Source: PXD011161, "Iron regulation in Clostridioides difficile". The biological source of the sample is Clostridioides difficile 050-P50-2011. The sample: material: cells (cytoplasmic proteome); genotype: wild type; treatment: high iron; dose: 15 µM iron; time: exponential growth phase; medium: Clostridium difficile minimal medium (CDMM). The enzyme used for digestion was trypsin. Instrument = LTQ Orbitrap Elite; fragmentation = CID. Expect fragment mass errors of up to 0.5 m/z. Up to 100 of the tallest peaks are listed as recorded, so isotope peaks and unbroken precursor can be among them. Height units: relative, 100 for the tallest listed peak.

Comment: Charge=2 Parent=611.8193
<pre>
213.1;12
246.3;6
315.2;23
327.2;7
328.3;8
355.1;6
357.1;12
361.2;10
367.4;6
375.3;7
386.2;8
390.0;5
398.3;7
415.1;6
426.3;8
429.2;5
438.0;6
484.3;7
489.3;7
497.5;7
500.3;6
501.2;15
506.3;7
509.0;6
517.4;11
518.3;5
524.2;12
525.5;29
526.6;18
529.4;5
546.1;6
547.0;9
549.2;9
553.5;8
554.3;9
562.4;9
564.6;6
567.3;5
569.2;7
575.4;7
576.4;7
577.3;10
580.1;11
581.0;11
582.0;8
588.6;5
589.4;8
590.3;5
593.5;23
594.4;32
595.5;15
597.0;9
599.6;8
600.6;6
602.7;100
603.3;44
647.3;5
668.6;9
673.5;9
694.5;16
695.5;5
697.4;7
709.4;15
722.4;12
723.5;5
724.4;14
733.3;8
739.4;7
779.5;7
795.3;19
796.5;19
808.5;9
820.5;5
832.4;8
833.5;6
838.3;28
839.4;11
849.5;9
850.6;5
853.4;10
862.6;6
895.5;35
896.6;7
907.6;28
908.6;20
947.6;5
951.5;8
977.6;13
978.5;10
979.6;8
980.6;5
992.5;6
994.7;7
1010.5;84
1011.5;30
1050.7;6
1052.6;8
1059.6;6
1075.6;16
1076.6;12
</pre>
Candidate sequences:
  VLDSNGLYDVK [0.99]
Mods: none
Molecular formula: C54H87N13O19
Explained intensity: 33%
Backbone bonds with an ion: 8 of 10
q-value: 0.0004
Order not shown by the fragments: G6-L7, V10-K11
Annotated peaks: b2 (213.1), y2 (246.3), b3 (328.3), y3 (361.2), y4 (524.2), b5 (529.4), y10^2+ (562.4), b6-NH3 (569.2), precursor-H2O^2+ (602.7), y6 (694.5), y6 isotope (695.5), y7 (808.5), b8 (862.6), y8 (895.5), y8 isotope (896.6), b9 (977.6), b9 isotope (978.5), y9-H2O (992.5), y9 (1010.5), y9 isotope (1011.5), b10-NH3 (1059.6)